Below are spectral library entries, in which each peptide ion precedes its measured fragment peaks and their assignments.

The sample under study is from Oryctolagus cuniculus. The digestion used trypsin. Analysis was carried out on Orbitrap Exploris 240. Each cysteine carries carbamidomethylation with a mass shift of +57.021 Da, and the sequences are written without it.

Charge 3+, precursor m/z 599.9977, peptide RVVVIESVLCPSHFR
110.071 77 imm H
112.087 11 imm R-NH3
120.081 100 b2-NH3 2+
129.102 62
130.086 23
133.043 17 imm C(cam)
136.076 65
143.118 18
147.113 36
157.134 14
158.093 11 y1-NH3
159.092 13
171.113 12
173.129 13
175.119 100 y1
183.149 21
187.108 17
197.128 16
201.123 14
211.144 19
212.103 12
226.119 11
233.165 27
240.098 16
242.150 10
288.204 12
353.656 12
399.198 20
443.726 10
454.316 13 b4
466.245 17
480.123 12
552.314 18
565.275 13
567.394 14 b5
582.335 10
591.797 13
643.329 63 y5
645.368 11
662.275 13
663.306 13
667.342 25
696.449 13 b6
765.460 14 b7-H2O
773.438 16
780.427 18
783.475 23 b7
791.411 12
803.362 28 y6
813.349 13
815.402 25
854.549 17 a8
855.388 14
882.544 18 b8
886.438 61
916.453 21 y7
919.437 12
926.484 11
938.483 15
943.493 25
954.499 11
963.456 17
983.587 12
1099.551 46
Confidence: 0.99

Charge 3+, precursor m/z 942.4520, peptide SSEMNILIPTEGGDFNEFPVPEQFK
110.071 5
120.081 32 imm F
129.102 9 y1-H2O
136.076 17
138.055 5
147.113 10 y1
159.091 5
169.134 8 internal PV-CO
171.113 7 internal PT-CO
175.119 6
181.097 6 internal PT-H2O
197.128 6 internal PV
199.108 9 internal PT
227.103 8 internal PE
228.134 6 internal NI
246.090 5 internal MN
284.161 5
286.104 6 b3-H2O
294.182 8 y2
304.114 6 b3
310.141 5
341.220 5 internal NIL
355.162 21 internal PEQ
357.177 8
359.174 6 internal MNI
405.216 7 y3-NH3
410.204 5
422.241 8 y3
502.227 8 internal PEQF
532.171 5 b5-NH3
539.207 5
549.197 6 b5
551.284 6 y4
557.221 15 internal PTEGGD
612.335 6
617.260 6
644.268 6 b6-H2O
645.256 10 b6-NH3
648.336 100 y5
659.351 10
662.281 15 b6
704.279 5
730.349 6
740.328 5
746.381 13
747.394 11
758.342 9 b7-NH3
775.368 12 b7
818.333 6
844.458 49 y7
861.412 11
888.456 5 b8
930.354 5
947.376 14
969.455 7 y17 2+
991.529 16 y8
1024.471 9
1094.443 7
1120.569 5 y9
1187.538 6
1234.615 5 y10
1290.564 6
1302.577 7
1303.561 5
Confidence: 0.99

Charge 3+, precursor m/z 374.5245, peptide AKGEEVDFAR
110.071 39
112.087 6 imm R-NH3
114.066 6
115.087 8
116.071 7
120.081 100 b3-H2O 2+
129.066 4
129.102 56
130.050 3
130.087 6
130.107 3
136.076 7
141.066 6
147.113 8
158.093 14 y1-NH3
159.077 6 internal GE-CO
159.113 5
166.062 4
169.061 4 internal GE-H2O
175.119 51 y1
183.113 7 b2-NH3
186.124 4 internal KG
187.072 11 internal GE
191.119 4 internal FA-CO
195.113 3
200.139 8 b2
219.113 3 internal FA
226.119 3
229.130 13 y2-NH3
232.141 17
235.107 16 internal DF-CO
246.156 28 y2
249.124 4 b5-H2O 2+
251.150 4
263.103 7 internal DF
275.127 5
286.011 8
287.008 17
288.008 23
289.006 6
316.113 5 internal GEE
325.152 4
343.161 5
347.168 8
356.072 4
357.068 4
358.069 27
359.067 8
368.192 3 b4-H2O
370.203 4
376.199 4 y3-NH3
386.204 5 b4
393.225 44 y3
399.697 6
426.199 3
444.212 4 internal KGEE
454.195 5
472.203 8
490.241 7 y4-H2O
491.228 3 y4-NH3
508.252 47 y4
515.244 12 b5
607.317 4 y5
661.324 7
Confidence: 0.98

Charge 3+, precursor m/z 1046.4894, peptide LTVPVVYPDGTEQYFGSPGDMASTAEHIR
110.071 44 imm H
120.081 58 imm F
126.055 14
129.102 37
130.050 12
130.065 14
136.076 55 imm Y
138.055 27
147.077 26
147.113 17
159.092 11
168.066 11
169.098 10
169.134 55
173.128 12 internal TV-CO
175.119 42 y1
187.145 15 a2
197.129 100 b2-H2O
201.124 12 internal TV
204.087 13
215.139 24 b2
216.099 16
218.114 22
223.156 18
244.167 11
267.151 20
270.109 24 internal PDG
288.204 11 y2
295.145 13
296.197 79 b3-H2O
299.137 11 internal GSPG
370.172 10
425.262 17 y3
431.266 11
459.261 18 internal PVVY
501.269 14
531.222 11
628.246 12
642.805 25 y12 2+
726.382 17 y6
791.335 11
813.427 30 y7
884.474 25 y8
885.461 13
939.473 16
1015.497 33 y9
1029.460 11
1044.454 15
1064.433 11
1086.515 14
1115.511 11
1130.506 10 y10
1132.522 12
1175.526 13
1183.527 20 y22 2+
1187.559 17 y11
1249.573 12
1267.616 10
1284.602 89 y12
1371.652 15 y13
1428.666 44 y14
1575.734 27 y15
1577.712 11
1739.791 11
Confidence: 0.90